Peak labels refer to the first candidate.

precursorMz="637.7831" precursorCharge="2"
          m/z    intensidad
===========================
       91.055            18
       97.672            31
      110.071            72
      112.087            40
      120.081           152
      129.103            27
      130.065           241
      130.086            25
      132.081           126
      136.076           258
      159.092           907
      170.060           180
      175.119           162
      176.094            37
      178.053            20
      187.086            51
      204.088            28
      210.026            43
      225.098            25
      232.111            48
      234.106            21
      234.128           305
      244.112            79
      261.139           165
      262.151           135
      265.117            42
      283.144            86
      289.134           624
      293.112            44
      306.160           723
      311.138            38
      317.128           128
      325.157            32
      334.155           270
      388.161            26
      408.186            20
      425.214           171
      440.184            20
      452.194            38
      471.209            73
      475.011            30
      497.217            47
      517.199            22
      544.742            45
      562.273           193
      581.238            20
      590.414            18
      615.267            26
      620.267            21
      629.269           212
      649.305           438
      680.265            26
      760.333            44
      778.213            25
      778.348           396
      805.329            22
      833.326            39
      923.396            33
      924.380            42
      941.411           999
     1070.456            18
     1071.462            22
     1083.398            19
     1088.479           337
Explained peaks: y1+ +R = 175.12, y2+ +S = 262.15, y3+ +Y = 425.21, y4+ +H = 562.27, y5+ +S = 649.31, y5++ = 325.16, y6+ +E = 778.35, y7+ +Y = 941.41, y7++ = 471.21, y8+ +F = 1088.48, y8++ = 544.74, b2+ +WF = 334.16, b3+ +Y = 497.22, y3-NH3+ = 408.19, y6-H2O+ = 760.33, y7-H2O+ = 923.40, y7-NH3+ = 924.38, y8-NH3+ = 1071.46, a2+ = 306.16, parent-NH3++ = 629.27, internal-SH = 225.10, internal-YE-CO = 265.12, internal-FY-CO = 283.14, internal-YE = 293.11, internal-FY = 311.14, internal-SHY = 388.16, internal-FYE = 440.18, immonium H = 110.07, immonium R-NH3 = 112.09, immonium F = 120.08, immonium Y = 136.08, immonium W = 159.09
Proposed peptides: {"WFYESHYSR": "99%"}
Modified residues: none
Monoisotopic mass: 1273.5516 Da
Mass error: +0.0 ppm
Intensity explained: 71%
Bonds covered: 8 of 8
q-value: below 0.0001
From protein: Chromosome passenger complex (CPC) protein INCENP N terminal (LtaPh_3539500, A0A640KUY9)
Species: Leishmania tarentolae
Measured neutral mass: 1273.552 Da
Stretches of unproven order: none

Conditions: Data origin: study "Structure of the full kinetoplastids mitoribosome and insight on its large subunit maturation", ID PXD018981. The study covers Leishmania tarentolae and Trypanosoma cruzi cruzi. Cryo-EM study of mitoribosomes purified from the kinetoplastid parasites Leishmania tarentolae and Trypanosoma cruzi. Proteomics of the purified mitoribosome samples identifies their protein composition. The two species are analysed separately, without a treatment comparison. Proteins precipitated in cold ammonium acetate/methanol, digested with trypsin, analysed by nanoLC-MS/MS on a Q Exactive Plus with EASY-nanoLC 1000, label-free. The peptides come from proteins digested with trypsin.